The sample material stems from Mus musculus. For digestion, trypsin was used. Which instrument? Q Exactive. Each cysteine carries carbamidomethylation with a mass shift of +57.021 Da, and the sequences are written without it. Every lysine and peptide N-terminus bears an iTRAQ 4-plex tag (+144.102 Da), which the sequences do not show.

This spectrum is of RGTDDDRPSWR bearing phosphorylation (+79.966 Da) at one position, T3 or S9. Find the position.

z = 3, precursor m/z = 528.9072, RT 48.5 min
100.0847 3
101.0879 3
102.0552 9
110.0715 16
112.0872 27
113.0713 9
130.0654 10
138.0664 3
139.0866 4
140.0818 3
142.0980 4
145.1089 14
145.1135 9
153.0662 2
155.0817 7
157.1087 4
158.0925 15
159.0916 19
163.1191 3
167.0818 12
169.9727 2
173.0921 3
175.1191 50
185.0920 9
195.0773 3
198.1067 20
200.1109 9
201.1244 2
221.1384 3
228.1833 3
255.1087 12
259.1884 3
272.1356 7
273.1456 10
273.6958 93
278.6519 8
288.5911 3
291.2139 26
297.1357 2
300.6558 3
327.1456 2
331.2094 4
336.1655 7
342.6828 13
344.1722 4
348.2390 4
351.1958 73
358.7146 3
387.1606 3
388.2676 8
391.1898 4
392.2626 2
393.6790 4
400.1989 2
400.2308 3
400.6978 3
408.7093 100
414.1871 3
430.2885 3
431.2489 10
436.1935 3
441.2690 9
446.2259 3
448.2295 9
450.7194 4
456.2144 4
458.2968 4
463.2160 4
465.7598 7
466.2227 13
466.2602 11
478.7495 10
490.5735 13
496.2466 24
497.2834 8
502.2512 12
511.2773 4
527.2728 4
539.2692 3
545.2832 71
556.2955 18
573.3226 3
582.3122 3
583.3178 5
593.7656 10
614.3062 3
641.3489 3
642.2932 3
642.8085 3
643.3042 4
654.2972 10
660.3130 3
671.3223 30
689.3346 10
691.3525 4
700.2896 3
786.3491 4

A fit to y5++ at 351.1958, y6++ at 408.7093 and y4 at 545.2832 is obtained with T3 and not with S9. T3 carries the modification: RGT[Phospho]DDDRPSWR.

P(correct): 99%
Ion assignments:
- 408.7093: y6++
- 351.1958: y5++
- 545.2832: y4
- 175.1191: y1
- 671.3223: b5-H3PO4
- 112.0872: immonium R-NH3
- 496.2466: parent-H3PO4+++
- 159.0916: immonium W
- 556.2955: b4-H3PO4
- 158.0925: y1-NH3
- 145.1089: cleaved tag
- 466.2227: y7++
- 342.6828: y5-NH3++
- 167.0818: int. PS-H2O
- 593.7656: y10-H3PO4++
- 273.1456: y4++
- 448.2295: y3
- 441.2690: b3-H3PO4
- 185.0920: int. PS
- 278.6519: b4-H3PO4++
- 336.1655: b5-H3PO4++
- 272.1356: int. DR
- 786.3491: b6-H3PO4
- 527.2728: y4-H2O
- 157.1087: y1-H2O
- 344.1722: y2-NH3
- 393.6790: b6-H3PO4++
- 387.1606: int. DDR
- 221.1384: b3-H3PO4++
- 400.1989: y6-NH3++